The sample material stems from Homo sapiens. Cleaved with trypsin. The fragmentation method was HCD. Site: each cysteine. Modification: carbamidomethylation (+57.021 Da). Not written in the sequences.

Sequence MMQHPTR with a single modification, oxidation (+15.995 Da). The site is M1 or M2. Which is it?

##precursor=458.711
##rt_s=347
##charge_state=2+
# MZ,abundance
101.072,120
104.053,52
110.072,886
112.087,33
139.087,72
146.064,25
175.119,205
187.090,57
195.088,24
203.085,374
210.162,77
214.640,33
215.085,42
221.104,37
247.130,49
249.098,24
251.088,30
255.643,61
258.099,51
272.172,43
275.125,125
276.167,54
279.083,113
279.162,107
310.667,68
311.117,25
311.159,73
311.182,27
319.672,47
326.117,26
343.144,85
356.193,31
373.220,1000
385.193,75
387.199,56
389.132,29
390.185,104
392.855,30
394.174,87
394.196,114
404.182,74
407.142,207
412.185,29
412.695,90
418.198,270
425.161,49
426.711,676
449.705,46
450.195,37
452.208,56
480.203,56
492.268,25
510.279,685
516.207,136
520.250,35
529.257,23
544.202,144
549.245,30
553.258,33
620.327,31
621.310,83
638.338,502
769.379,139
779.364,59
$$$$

Compatible with y6(2+) at 385.193 and y6 at 769.379: M1. Not compatible: M2. With the modification at M1, the peptide reads M[Oxidation]MQHPTR.

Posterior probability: 99%
Peak identities: Imm-Q = 101.072; Imm-M = 104.053; Imm-H = 110.072; Imm-R-NH3 = 112.087; y1 = 175.119; b2-CH4SO = 215.085; y4-NH3(2+) = 247.130; a2 = 251.088; y4(2+) = 255.643; y2 = 276.167; b2 = 279.083; y5-H2O(2+) = 310.667; y5-NH3(2+) = 311.159; y5(2+) = 319.672; b3-CH4SO = 343.144; y3-NH3 = 356.193; y3 = 373.220; y6(2+) = 385.193; b3-H2O = 389.132; b3 = 407.142; precursor-CH4SO(2+) = 426.711; precursor-H2O(2+) = 449.705; precursor-NH3(2+) = 450.195; b4-CH4SO = 480.203; y4-H2O = 492.268; y4 = 510.279; a4 = 516.207; b4 = 544.202; y5-H2O = 620.327; y5-NH3 = 621.310; y5 = 638.338; y6 = 769.379